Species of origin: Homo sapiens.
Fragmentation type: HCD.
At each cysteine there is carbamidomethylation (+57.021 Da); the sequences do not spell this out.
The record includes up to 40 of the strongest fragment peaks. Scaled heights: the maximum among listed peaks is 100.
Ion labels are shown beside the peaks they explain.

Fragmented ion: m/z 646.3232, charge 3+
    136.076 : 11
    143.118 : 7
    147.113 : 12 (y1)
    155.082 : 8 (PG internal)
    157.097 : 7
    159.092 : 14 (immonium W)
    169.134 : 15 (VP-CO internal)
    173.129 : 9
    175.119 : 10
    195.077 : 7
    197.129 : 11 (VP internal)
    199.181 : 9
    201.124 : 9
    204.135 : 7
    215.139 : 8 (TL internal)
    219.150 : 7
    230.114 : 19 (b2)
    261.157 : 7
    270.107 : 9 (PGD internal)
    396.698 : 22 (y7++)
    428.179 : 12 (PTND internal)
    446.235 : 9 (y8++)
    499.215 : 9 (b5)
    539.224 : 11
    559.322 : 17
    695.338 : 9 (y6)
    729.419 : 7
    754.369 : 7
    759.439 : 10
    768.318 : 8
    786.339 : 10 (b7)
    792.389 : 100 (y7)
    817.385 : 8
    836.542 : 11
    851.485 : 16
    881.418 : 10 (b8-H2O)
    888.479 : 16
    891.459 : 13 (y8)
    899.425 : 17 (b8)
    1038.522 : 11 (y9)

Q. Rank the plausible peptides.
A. TQPGDWTLFVPTNDAFK (confident, 99%)

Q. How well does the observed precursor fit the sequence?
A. The computed m/z is 646.3195; the error is therefore +5.7 ppm.

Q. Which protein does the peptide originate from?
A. Periostin (POSTN, Q15063), residues 526 to 542.